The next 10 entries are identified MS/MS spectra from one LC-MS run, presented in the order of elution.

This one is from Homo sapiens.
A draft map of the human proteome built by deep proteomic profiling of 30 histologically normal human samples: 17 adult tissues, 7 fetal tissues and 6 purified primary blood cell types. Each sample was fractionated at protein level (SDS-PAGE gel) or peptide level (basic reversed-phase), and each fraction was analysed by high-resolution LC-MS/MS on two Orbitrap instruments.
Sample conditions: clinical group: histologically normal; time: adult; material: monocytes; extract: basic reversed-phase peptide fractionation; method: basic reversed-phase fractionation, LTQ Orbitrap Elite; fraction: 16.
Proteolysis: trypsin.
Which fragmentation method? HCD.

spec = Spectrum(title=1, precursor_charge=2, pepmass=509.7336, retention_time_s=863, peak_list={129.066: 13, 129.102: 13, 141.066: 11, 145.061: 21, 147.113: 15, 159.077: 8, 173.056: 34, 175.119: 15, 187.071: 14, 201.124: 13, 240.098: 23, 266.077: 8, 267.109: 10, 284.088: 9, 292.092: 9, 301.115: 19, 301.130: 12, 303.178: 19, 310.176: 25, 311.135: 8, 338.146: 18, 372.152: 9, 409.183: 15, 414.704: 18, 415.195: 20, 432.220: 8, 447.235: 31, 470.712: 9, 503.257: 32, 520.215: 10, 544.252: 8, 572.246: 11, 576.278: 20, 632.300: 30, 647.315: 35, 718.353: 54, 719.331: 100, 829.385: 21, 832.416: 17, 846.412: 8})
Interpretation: [Carbamyl]-EQAAEHYK - 99%
Mass error: +1.1 ppm
Organism: Homo sapiens
Stretches of unproven order: none
Identified fragments: 147.11: y1; 310.18: y2; 447.24: y3; 576.28: y4; 647.32: y5; 718.35: y6; 846.41: y7; 173.06: b1; 301.12: b2; 372.15: b3; 129.10: y1-H2O; 829.39: y7-NH3; 414.70: y7-H2O++; 415.20: y7-NH3++; 284.09: b2-NH3; 145.06: a1; 267.11: internal EH; 301.13: internal HY; 338.15: internal AEH; 409.18: internal AAEH

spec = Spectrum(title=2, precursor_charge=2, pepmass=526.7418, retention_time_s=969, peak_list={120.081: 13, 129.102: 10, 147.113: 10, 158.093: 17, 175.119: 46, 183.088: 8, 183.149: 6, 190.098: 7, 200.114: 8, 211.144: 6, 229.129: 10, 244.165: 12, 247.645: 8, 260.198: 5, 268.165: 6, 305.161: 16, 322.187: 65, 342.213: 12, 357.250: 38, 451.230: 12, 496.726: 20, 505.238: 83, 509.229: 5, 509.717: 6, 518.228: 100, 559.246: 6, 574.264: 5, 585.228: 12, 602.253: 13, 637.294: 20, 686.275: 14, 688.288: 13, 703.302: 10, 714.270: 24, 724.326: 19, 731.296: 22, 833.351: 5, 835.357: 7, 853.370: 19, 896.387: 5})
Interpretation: [Carbamyl]-RESGEEFR - 99%
Mass error: +0.7 ppm
Organism: Homo sapiens
Stretches of unproven order: G4-E5
Identified fragments: 175.12: y1; 322.19: y2; 451.23: y3; 637.29: y5; 724.33: y6; 853.37: y7; 200.11: b1; 602.25: b5; 731.30: b6; 158.09: y1-NH3; 305.16: y2-NH3; 835.36: y7-H2O; 585.23: b5-NH3; 714.27: b6-NH3; 703.30: a6; 518.23: parent-NH3++; 120.08: imm. F

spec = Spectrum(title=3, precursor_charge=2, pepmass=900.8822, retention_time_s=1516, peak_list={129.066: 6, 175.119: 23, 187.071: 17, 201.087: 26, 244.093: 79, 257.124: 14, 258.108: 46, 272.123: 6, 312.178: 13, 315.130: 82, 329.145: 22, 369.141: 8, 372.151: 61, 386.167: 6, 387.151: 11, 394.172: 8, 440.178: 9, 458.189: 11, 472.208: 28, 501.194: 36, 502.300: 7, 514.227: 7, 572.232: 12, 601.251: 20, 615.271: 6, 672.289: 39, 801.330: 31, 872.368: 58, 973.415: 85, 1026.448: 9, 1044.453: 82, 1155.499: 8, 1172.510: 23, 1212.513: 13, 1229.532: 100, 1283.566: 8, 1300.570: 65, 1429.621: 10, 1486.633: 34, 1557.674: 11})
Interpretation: [Carbamyl]-AEAGEAGQATAEAEC[Carbamidomethyl]HR - 99%
Mass error: +0.3 ppm
Organism: Homo sapiens
Stretches of unproven order: A1-E2
Identified fragments: 175.12: y1; 312.18: y2; 472.21: y3; 601.25: y4; 672.29: y5; 801.33: y6; 872.37: y7; 973.42: y8; 1044.45: y9; 1172.51: y10; 1229.53: y11; 615.27: y11++; 1300.57: y12; 1429.62: y13; 1486.63: y14; 1557.67: y15; 244.09: b2; 315.13: b3; 372.15: b4; 501.19: b5; 572.23: b6; 1026.45: y9-H2O; 1212.51: y11-NH3; 129.07: internal AG; 187.07: internal GE; 201.09: internal EA; 257.12: internal AGQ; 258.11: internal EAG; 272.12: internal AEA; 329.15: internal AGEA; 386.17: internal EAGQ; 387.15: internal EAGE

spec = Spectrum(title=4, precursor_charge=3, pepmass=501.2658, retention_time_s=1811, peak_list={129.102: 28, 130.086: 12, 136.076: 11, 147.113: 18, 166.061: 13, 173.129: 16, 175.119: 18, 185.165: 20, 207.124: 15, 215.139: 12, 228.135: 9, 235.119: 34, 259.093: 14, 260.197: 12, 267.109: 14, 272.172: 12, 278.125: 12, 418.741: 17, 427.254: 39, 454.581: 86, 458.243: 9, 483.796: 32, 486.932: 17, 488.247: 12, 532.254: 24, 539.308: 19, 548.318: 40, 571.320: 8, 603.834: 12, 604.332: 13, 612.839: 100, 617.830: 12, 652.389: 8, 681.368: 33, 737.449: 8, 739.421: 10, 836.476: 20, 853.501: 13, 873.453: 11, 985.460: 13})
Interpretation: [Carbamyl]-PHEELPSLQRPR - 99%
Mass error: -2.8 ppm
Organism: Homo sapiens
Stretches of unproven order: P6-R10
Identified fragments: 175.12: y1; 272.17: y2; 853.50: y7; 427.25: y7++; 483.80: y8++; 548.32: y9++; 612.84: y10++; 681.37: y11++; 454.58: y11+++; 278.13: b2; 539.31: y4-NH3; 652.39: y5-NH3; 739.42: y6-NH3; 836.48: y7-NH3; 418.74: y7-NH3++; 603.83: y10-H2O++; 259.09: internal EE; 267.11: internal HE; 604.33: y10-H2O++ 13C

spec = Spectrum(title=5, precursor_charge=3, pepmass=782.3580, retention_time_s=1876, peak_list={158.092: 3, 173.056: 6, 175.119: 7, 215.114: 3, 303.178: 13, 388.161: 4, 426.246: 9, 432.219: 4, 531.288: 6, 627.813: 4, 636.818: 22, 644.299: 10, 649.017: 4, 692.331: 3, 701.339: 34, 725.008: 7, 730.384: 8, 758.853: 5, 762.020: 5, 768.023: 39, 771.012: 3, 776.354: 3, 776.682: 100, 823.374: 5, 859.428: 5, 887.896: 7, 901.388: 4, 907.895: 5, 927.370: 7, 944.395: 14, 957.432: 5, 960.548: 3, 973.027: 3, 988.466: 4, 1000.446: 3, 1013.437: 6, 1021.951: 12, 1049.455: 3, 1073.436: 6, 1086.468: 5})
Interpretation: [Carbamyl]-EIEREEDEQREEAQVEAGR - 99%
Mass error: -0.2 ppm
Organism: Homo sapiens
Stretches of unproven order: I2-E3, Q9-R10, A13-Q14, A17-G18
Identified fragments: 175.12: y1; 303.18: y3; 432.22: y4; 531.29: y5; 730.38: y7; 859.43: y8; 988.47: y9; 636.82: y11++; 701.34: y12++; 758.85: y13++; 823.37: y14++; 887.90: y15++; 644.30: y16+++; 725.01: y18+++; 173.06: b1; 944.40: b7; 1073.44: b8; 907.90: b14++; 957.43: b15++; 1021.95: b16++; 158.09: y1-NH3; 215.11: y2-NH3; 627.81: y11-H2O++; 692.33: y12-H2O++; 927.37: b7-NH3; 1013.44: b16-NH3++; 776.35: parent-H2O+++; 776.68: parent-NH3+++

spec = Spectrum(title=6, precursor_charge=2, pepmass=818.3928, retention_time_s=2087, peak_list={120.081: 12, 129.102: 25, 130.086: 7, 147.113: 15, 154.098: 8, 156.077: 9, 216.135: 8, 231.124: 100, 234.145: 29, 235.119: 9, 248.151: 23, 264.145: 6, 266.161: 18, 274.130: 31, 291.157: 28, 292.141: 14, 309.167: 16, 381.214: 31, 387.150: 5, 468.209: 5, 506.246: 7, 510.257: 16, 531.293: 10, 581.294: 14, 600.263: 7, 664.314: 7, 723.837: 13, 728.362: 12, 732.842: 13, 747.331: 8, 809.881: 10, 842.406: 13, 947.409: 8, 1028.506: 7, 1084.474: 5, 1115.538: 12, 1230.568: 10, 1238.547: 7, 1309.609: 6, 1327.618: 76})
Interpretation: [Carbamyl]-KHPDSSVNFAEFSK - 99%
Mass error: +1.3 ppm
Organism: Homo sapiens
Stretches of unproven order: S6-V7
Identified fragments: 147.11: y1; 234.15: y2; 381.21: y3; 510.26: y4; 581.29: y5; 728.36: y6; 842.41: y7; 1028.51: y9; 1115.54: y10; 1230.57: y11; 1327.62: y12; 664.31: y12++; 732.84: y13++; 309.17: b2; 129.10: y1-H2O; 130.09: y1-NH3; 216.14: y2-H2O; 506.25: y9-NH3++; 1309.61: y12-H2O; 723.84: y13-H2O++; 291.16: b2-H2O; 292.14: b2-NH3; 1238.55: b11-NH3; 809.88: parent-NH3++; 235.12: internal HP; 387.15: internal PDSS; 600.26: internal PDSSVN; 120.08: imm. F

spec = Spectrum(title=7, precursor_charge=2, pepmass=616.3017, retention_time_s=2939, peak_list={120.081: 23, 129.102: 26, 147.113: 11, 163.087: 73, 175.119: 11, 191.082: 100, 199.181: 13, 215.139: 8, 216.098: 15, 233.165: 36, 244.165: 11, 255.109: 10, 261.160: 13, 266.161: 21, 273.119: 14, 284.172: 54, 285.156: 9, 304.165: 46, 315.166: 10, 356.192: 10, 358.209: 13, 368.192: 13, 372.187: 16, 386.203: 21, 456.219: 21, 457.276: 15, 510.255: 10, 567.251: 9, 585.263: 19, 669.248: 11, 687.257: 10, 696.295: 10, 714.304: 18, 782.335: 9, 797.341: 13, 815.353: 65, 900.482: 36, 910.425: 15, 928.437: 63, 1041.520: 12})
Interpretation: [Carbamyl]-FILTEEGDHK - 99%
Mass error: +0.6 ppm
Organism: Homo sapiens
Stretches of unproven order: G7-D8
Identified fragments: 147.11: y1; 284.17: y2; 456.22: y4; 585.26: y5; 714.30: y6; 815.35: y7; 928.44: y8; 1041.52: y9; 191.08: b1; 304.17: b2; 129.10: y1-H2O; 266.16: y2-H2O; 567.25: y5-H2O; 696.30: y6-H2O; 797.34: y7-H2O; 910.43: y8-H2O; 163.09: a1; 215.14: internal LT; 120.08: imm. F

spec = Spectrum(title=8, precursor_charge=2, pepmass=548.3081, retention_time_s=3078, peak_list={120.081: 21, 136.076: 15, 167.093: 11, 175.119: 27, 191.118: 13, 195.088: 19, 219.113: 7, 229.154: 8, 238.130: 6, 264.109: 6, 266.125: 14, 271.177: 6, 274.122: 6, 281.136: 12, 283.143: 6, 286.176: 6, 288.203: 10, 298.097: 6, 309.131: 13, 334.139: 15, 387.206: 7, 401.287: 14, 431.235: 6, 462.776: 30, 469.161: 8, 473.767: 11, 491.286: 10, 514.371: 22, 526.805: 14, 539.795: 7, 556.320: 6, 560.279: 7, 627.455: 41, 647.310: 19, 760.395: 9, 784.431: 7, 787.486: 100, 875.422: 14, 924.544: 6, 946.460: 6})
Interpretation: [Carbamyl]-AGHC[Carbamidomethyl]LLLLR - 99%
Mass error: -0.2 ppm
Organism: Homo sapiens
Stretches of unproven order: none
Identified fragments: 175.12: y1; 288.20: y2; 401.29: y3; 514.37: y4; 627.46: y5; 787.49: y6; 924.54: y7; 462.78: y7++; 491.29: y8++; 309.13: b3; 469.16: b4; 271.18: y2-NH3; 281.14: a3; 539.80: parent-NH3++; 167.09: internal GH-CO; 195.09: internal GH; 274.12: internal C[Carbamidomethyl]L; 298.10: internal HC[Carbamidomethyl]; 387.21: internal C[Carbamidomethyl]LL

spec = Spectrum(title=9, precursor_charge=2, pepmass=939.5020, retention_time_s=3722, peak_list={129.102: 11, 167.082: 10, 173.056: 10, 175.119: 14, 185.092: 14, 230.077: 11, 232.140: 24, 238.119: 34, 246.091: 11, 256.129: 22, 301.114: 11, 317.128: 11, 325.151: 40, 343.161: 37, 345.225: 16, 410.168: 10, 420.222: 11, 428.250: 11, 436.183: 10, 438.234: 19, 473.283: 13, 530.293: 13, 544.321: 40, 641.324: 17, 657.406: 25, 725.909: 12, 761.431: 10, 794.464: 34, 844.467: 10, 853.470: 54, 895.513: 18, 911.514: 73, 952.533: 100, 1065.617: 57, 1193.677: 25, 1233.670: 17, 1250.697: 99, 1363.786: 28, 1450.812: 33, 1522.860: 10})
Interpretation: [Carbamyl]-EPSASLGQLGTHLAQLGR - 90%
Mass error: +7.4 ppm
Organism: Homo sapiens
Stretches of unproven order: P2-S3
Identified fragments: 175.12: y1; 232.14: y2; 345.23: y3; 473.28: y4; 544.32: y5; 657.41: y6; 794.46: y7; 895.51: y8; 952.53: y9; 1065.62: y10; 1193.68: y11; 1250.70: y12; 1363.79: y13; 1450.81: y14; 725.91: y14++; 761.43: y15++; 853.47: y17++; 173.06: b1; 1233.67: y12-NH3; 844.47: y17-H2O++; 410.17: b4-H2O; 167.08: internal PS-H2O; 185.09: internal PS; 238.12: internal PSA-H2O; 256.13: internal PSA; 343.16: internal PSAS

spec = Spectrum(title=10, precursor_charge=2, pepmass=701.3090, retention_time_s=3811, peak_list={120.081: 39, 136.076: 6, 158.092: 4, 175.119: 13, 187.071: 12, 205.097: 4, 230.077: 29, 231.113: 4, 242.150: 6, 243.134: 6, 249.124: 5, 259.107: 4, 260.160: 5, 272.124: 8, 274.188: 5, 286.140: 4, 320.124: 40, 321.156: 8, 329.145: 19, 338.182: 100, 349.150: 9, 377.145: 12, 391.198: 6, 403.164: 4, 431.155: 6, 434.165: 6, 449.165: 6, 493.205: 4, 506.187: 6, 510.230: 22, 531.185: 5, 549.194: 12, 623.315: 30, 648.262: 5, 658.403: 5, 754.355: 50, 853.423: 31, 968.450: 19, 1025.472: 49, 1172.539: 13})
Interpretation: [Carbamyl]-GEFGDVMLGDYR - 99%
Mass error: +0.3 ppm
Organism: Homo sapiens
Stretches of unproven order: G1-E2, G9-D10
Identified fragments: 175.12: y1; 338.18: y2; 510.23: y4; 623.32: y5; 754.36: y6; 853.42: y7; 968.45: y8; 1025.47: y9; 1172.54: y10; 230.08: b2; 377.15: b3; 434.17: b4; 549.19: b5; 648.26: b6; 158.09: y1-NH3; 321.16: y2-NH3; 493.21: y4-NH3; 531.19: b5-H2O; 349.15: a3; 205.10: internal FG; 272.12: internal GDV; 286.14: internal LGD; 320.12: internal FGD; 403.16: internal GDVM; 449.17: internal EFGD; 120.08: imm. F; 136.08: imm. Y